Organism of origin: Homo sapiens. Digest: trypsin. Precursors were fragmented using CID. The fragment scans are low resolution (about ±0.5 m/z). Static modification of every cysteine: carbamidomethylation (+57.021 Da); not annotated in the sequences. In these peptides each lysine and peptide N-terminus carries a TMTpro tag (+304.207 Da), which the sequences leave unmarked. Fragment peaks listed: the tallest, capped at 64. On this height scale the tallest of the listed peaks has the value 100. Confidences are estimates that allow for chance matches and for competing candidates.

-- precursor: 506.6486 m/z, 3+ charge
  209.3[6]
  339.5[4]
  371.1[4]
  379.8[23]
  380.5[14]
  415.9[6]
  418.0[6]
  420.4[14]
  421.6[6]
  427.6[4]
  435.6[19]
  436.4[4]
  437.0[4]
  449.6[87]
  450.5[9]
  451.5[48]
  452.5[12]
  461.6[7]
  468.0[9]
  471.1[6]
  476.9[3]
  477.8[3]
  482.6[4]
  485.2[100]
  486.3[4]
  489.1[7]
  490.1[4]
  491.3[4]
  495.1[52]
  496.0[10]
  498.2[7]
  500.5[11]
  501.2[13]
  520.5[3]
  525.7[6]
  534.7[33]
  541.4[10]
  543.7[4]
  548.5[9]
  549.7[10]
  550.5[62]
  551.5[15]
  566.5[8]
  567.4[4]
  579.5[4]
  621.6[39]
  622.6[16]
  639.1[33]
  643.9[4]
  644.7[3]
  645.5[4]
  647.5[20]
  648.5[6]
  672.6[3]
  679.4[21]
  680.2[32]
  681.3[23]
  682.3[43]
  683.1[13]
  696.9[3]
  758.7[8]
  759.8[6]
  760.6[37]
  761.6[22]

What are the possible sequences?
DQVLHAVK [0.99]

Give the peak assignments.
451.5 y1 | 550.5 y2 | 621.6 y3 | 758.7 y4 | 379.8 y4^2 | 420.4 b1 | 548.5 b2 | 647.5 b3 | 760.6 b4 | 449.6 b5^2 | 485.2 b6^2 | 534.7 b7^2 | 520.5 a2 | 452.5 y1 iso1 | 551.5 y2 iso1 | 622.6 y3 iso1 | 648.5 b3 iso1 | 761.6 b4 iso1